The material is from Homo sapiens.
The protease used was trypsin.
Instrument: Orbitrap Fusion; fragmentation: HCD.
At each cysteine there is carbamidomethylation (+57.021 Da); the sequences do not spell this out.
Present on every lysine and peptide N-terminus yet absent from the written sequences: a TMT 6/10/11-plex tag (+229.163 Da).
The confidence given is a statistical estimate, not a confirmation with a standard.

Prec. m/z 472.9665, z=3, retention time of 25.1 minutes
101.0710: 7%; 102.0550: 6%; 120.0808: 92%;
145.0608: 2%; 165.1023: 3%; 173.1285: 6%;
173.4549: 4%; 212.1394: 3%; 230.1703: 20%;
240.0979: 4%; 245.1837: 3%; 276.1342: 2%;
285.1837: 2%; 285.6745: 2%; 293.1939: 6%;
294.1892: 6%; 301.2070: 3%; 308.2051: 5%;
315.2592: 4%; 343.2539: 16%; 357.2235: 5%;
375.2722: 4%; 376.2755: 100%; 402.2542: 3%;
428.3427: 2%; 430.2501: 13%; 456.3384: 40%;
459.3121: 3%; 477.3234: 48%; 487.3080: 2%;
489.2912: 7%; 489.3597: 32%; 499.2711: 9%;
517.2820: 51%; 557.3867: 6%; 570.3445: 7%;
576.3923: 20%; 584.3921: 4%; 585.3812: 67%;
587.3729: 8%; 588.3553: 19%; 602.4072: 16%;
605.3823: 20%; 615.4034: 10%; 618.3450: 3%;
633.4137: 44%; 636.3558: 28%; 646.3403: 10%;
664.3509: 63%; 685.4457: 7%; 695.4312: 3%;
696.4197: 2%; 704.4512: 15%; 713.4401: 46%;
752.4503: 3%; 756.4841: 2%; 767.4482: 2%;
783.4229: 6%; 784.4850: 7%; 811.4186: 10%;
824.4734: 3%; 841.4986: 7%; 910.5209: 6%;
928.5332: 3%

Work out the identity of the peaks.
y1 +K at 376.2755, y2 +L at 489.3597, y2(2+) at 245.1837, y3 +S at 576.3923, y4 +G at 633.4137, y5 +A at 704.4512, b1 +L at 343.2539, b2 +L at 456.3384, b3 +E at 585.3812, b4 +Q at 713.4401, b6 +AG at 841.4986, b7 +S at 928.5332, y4-H2O at 615.4034, y4-H2O(2+) at 308.2051, b4-H2O at 695.4312, b4-NH3 at 696.4197, b5-NH3 at 767.4482, b6-NH3 at 824.4734, b7-H2O at 910.5209, a1 at 315.2592, a2 at 428.3427, a3 at 557.3867, a4 at 685.4457, internal-GS at 145.0608, Q immonium at 101.0710, E immonium at 102.0550, intact tag at 230.1703

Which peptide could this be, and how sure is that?
LLEQAGSLK
Posterior probability: 99%
Apparently also in the isolation window: AESFFQTK (3+), giving b2 at 430.2501, y2 at 477.3234, b3 at 517.2820, y3 at 605.3823, b4 at 664.3509, y4 at 752.4503, b5 at 811.4186